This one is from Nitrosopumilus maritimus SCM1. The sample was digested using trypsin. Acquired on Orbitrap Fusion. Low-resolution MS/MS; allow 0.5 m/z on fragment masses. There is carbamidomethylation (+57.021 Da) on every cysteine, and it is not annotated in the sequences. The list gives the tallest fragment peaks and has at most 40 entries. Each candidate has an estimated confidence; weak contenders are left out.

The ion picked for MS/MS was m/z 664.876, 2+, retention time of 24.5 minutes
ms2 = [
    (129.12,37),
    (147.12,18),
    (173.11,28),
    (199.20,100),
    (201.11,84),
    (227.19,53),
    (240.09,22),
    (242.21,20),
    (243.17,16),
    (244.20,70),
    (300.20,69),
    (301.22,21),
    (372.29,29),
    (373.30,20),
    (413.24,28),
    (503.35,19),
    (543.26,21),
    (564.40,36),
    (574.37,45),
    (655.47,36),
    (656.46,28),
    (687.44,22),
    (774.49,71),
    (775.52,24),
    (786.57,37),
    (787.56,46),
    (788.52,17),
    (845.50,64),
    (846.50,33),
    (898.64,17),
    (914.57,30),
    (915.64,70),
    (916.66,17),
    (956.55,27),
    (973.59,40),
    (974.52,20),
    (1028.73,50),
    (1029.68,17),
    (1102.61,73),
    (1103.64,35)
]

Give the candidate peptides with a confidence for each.
LLEQASIANEIK - 99%

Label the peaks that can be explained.
199.20 -> a2, 1102.61 -> y10, 774.49 -> y7, 845.50 -> y8, 227.19 -> b2, 574.37 -> y5, 973.59 -> y9, 129.12 -> y1-H2O, 1103.64 -> y10 M+1, 846.50 -> y8 M+1, 372.29 -> y3-NH3, 956.55 -> y9-NH3, 775.52 -> y7 M+1, 687.44 -> y6, 974.52 -> y9 M+1, 242.21 -> y2-H2O, 503.35 -> y4, 147.12 -> y1

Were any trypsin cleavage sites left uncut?
Zero.

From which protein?
Chromosome segregation ATPase-like protein (Nmar_0754, A9A4G1), residues 316 to 327.

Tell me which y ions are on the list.
y1, y4, y5, y6, y7, y8, y9 and y10.